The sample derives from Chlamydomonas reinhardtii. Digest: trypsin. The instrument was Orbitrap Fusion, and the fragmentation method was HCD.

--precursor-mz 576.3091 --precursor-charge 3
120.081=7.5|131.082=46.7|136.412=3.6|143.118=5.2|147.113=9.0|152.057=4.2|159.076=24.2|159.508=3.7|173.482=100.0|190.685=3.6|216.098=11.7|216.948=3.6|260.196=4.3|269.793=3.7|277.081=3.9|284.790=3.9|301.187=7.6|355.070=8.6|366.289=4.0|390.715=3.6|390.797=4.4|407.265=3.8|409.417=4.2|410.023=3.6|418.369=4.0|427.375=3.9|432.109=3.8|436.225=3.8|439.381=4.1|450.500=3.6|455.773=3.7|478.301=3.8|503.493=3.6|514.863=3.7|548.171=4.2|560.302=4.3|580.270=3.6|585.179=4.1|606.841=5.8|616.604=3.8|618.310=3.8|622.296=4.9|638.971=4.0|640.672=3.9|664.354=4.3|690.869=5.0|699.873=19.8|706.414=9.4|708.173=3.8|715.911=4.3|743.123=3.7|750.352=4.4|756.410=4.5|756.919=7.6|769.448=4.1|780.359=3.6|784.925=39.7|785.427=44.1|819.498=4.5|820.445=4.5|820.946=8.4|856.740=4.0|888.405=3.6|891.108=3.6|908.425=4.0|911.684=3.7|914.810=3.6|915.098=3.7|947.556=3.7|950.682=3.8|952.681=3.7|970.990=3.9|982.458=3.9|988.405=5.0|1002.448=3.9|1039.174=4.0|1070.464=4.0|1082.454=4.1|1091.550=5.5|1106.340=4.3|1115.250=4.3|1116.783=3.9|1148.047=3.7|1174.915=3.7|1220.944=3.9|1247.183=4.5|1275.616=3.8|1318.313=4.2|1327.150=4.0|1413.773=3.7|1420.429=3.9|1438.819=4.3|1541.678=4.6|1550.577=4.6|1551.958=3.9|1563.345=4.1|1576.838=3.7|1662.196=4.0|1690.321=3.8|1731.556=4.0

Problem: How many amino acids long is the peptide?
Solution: It has 16 residues.

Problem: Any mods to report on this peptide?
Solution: No, nothing to report.

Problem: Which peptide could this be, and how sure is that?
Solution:
  SAGLADHQQILDAFIK (prob. 99%)

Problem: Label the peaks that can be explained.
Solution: 131.082 = a(2); 785.427 = y(14)++ isotope; 784.925 = y(14)++; 159.076 = b(2); 699.873 = y(12)++; 216.098 = b(3); 706.414 = y(6); 147.113 = y(1); 820.946 = y(15)++ isotope; 756.919 = y(13)++ isotope; 120.081 = immonium F; 606.841 = y(10)++; 690.869 = y(12)-H2O++; 820.445 = y(15)++; 756.410 = y(13)++; 819.498 = y(7); 260.196 = y(2); 664.354 = y(11)++; 908.425 = b(9); 478.301 = y(4); 407.265 = y(3); 947.556 = y(8); 780.359 = b(8)

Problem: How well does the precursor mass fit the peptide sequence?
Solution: m/z calculated: 576.3089. Resulting error: +0.3 ppm.